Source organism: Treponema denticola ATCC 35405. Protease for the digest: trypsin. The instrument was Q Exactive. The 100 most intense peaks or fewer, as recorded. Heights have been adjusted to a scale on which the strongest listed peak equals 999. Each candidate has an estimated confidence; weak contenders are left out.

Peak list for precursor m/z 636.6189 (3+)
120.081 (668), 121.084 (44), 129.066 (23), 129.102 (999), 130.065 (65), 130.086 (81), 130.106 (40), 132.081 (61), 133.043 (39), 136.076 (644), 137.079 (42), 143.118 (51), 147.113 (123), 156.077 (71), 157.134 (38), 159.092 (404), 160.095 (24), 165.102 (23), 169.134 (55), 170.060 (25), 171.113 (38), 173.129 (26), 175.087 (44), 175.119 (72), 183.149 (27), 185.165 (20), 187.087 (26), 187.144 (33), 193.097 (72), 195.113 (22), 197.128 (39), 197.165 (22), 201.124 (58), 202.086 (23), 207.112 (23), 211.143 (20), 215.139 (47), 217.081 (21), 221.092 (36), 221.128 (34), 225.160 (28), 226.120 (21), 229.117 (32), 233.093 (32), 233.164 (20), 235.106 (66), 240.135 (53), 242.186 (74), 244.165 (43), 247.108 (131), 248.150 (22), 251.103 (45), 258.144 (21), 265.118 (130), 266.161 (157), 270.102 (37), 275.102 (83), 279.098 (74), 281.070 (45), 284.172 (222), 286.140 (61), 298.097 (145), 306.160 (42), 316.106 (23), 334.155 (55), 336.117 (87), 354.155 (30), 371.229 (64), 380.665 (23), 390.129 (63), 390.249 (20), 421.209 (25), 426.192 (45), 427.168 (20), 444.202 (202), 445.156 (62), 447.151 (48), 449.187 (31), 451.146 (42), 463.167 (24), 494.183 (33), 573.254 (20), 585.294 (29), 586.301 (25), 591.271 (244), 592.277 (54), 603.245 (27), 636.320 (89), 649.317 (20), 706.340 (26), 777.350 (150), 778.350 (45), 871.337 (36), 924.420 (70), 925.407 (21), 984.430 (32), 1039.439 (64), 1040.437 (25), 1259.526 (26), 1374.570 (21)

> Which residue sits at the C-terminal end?
K, that is, lysine.

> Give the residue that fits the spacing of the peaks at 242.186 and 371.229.
Gap of 129.043 observed, consistent with residue mass 129.043 for glutamate (E).

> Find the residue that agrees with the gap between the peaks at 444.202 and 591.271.
The gap is 147.069, which matches phenylalanine (F), residue mass 147.068.

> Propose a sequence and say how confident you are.
LKEYDGYDFWFC[Carbamidomethyl]HK
How sure: 0.99

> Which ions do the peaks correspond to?
mz,ion
147.113,y1
284.172,y2
444.202,y3
591.271,y4
777.350,y5
924.420,y6
1039.439,y7
1259.526,y9
242.186,b2
371.229,b3
649.317,b5
706.340,b6
984.430,b8
129.102,y1-H2O
130.086,y1-NH3
266.161,y2-H2O
426.192,y3-H2O
380.665,y5-NH3^2+
225.160,b2-NH3
193.097,int GY-CO
221.092,int GY
240.135,int KE-H2O
251.103,int YD-CO
258.144,int KE
270.102,int C[Carbamidomethyl]H-CO
279.098,int YD
298.097,int C[Carbamidomethyl]H
306.160,int FW-CO
334.155,int FW
336.117,int YDG
421.209,int KEY
451.146,int DGYD
494.183,int WFC[Carbamidomethyl]
120.081,immonium F
133.043,immonium C(cam)
136.076,immonium Y
159.092,immonium W
121.084,immonium F isotope
130.106,y1-H2O isotope
137.079,immonium Y isotope
160.095,immonium W isotope
592.277,y4 isotope
778.350,y5 isotope
1040.437,y7 isotope

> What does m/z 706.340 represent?
The peak at m/z 706.340 comes from b6, that is, the first 6 residues (LKEYDG), charge 1+.

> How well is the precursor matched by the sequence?
The mass error is 0.0 ppm, as the calculated m/z is 636.6189.